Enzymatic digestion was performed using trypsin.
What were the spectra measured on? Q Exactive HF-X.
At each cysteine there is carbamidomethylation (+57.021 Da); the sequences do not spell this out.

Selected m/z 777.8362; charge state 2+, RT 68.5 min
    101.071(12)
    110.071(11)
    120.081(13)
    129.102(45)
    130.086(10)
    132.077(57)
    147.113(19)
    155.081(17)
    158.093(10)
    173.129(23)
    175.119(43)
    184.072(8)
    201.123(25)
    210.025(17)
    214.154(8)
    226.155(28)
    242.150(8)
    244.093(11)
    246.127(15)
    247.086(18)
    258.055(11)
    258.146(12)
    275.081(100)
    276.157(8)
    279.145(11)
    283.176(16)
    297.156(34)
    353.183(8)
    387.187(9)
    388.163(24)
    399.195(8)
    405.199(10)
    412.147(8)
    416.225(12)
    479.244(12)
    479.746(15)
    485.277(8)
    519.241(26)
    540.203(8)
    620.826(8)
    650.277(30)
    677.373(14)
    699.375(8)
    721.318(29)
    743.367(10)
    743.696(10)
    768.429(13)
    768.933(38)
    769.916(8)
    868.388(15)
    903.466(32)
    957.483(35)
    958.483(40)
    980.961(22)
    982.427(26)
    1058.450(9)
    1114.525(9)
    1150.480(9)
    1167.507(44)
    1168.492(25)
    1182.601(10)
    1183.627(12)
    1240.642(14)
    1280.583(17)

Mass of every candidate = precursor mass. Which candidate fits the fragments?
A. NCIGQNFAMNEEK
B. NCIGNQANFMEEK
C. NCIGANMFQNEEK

The peptide is NCIGQNFAMNEEK (A).

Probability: 99%
Identified fragments: 101.071 is immonium Q | 120.081 is immonium F | 129.102 is y1-18 | 130.086 is y1-17 | 147.113 is y1 | 247.086 is a2 | 258.055 is b2-17 | 258.146 is y2-18 | 275.081 is b2 | 276.157 is y2 | 387.187 is y3-18 | 388.163 is b3 | 405.199 is y3 | 519.241 is y4 | 650.277 is y5 | 721.318 is y6 | 868.388 is y7 | 982.427 is y8 | 1150.480 is b10 | 1167.507 is y10 | 1280.583 is y11